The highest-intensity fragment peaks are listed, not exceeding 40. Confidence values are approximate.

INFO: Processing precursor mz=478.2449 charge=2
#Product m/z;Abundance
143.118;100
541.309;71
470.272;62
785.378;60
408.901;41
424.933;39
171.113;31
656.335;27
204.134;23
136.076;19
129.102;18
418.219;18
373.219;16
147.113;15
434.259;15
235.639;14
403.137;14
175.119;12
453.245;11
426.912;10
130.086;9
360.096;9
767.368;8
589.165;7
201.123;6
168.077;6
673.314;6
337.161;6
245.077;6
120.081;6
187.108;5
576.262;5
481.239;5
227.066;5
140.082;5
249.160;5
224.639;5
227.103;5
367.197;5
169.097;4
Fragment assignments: 175.119 is y1 +R; 373.219 is y3 +PT; 470.272 is y4 +P; 235.639 is y4(2+); 541.309 is y5 +A; 656.335 is y6 +D; 785.378 is y7 +E; 171.113 is b2 +AV; 453.245 is y4-NH3; 767.368 is y7-H2O; 143.118 is a2; 169.097 is int(AP); 227.066 is int(ED-H2O); 245.077 is int(ED); 367.197 is int(APPT)
Best candidate: AVEDAPPTR
Certainty: 99%
Other possibilities: none
PTMs: none
Elemental formula: C40H66N12O15
Theoretical neutral mass: 954.4771 Da
Intensity explained: 59%
Residues the ladder does not order: A1-V2, P7-T8

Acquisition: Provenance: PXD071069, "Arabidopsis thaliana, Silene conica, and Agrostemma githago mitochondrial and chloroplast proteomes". Experimental condition: organism: Arabidopsis thaliana; strain: Col-0; material: purified chloroplasts from rosette leaves; time: about 9 weeks after sowing; medium: potting mix, short day (10 h light); extract: PreOmics iST lysis, S-trap tryptic digest. Cleaved with trypsin. MS instrument: Q Exactive HF | fragmentation: HCD.